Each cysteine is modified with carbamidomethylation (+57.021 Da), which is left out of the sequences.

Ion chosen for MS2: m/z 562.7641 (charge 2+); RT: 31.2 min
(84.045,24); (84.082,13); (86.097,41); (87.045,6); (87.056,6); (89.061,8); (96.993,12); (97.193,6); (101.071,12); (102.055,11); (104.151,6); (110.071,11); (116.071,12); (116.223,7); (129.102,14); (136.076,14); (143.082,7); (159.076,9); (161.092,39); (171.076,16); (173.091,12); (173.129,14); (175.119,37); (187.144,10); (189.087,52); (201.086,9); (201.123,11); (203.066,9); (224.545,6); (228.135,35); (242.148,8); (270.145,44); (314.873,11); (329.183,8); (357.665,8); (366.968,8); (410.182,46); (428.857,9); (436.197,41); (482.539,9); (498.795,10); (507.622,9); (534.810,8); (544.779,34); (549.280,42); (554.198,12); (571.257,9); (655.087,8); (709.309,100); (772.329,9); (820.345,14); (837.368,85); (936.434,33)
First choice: STVQCLTCR, firm
Mods: only the fixed ones | Calculated mass: 1123.5114 Da | Precursor error: +2.0 ppm | Intensity explained: 67% | Bonds covered: 6 of 8 | Protein match: Ubiquitin carboxyl-terminal hydrolase 8 (Usp8, Q80U87) | Residues: 894-902 | Species: Mus musculus | Measured neutral mass: 1123.514 Da | Order taken from the database: S1-T2, T7-C8
Marked peaks: 175.12 y1; 436.20 y3; 549.28 y4; 709.31 y5; 837.37 y6; 936.43 y7; 189.09 b2; 820.35 y6-NH3; 410.18 y6-H2O++; 171.08 b2-H2O; 270.15 b3-H2O; 161.09 a2; 173.13 TV-CO internal; 201.12 TV internal; 228.14 VQ internal; 329.18 TVQ internal; 84.05 Imm-Q-NH3; 86.10 Imm-L/I; 101.07 Imm-Q

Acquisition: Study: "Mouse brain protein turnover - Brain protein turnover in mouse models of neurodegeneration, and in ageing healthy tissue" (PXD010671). The sample originates from Mus musculus. Mice fed 13C6-lysine diet for 6-8 days; tissue fractionated, proteins detergent-extracted, SDS-PAGE, 16 gel slices in-gel trypsin digested; nanoLC C18 120 min gradient, Q Exactive Plus DDA HCD; SILAM turnover and label-free quantification in MaxQuant. Sample details: medium: heavy lysine (13C6-lysine) diet. Proteins were subjected to digestion with trypsin. Fragmentation = HCD.